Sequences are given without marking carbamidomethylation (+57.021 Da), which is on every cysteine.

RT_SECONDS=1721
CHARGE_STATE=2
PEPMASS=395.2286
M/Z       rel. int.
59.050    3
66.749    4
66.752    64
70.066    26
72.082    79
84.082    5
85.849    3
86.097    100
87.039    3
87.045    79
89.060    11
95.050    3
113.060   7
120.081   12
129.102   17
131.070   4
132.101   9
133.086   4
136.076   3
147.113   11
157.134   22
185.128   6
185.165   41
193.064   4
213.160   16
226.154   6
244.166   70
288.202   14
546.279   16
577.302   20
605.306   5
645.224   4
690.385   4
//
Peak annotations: y(1) +K at 147.11; y(2) +P at 244.17; y(5) +AFD at 577.30; y(6) +L at 690.39; b(2) +VL at 213.16; y(1)-H2O at 129.10; y(2)-H2O at 226.15; a(2) at 185.17; internal-LA-CO at 157.13; internal-LA at 185.13; imm. P at 70.07; imm. V at 72.08; imm. K-NH3 at 84.08; imm. L/I at 86.10; imm. F at 120.08
Best hit: VLAFDPK
Posterior probability: 0.95
Runners-up: none found
Modifications: none
Monoisotopic mass: 788.4432 Da
Error: -0.8 ppm
Matched intensity: 65%
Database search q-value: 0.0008
Species: Caulobacter vibrioides
Observed mass: 788.443 Da

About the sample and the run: Biological source: Caulobacter vibrioides. Recorded for this sample: strain: NA1000 derivative; material: cells; extract: anti-FLAG co-immunoprecipitation after formaldehyde crosslinking. The peptides result from digestion with trypsin. MS2 spectra: HCD, acquired on Q Exactive Plus.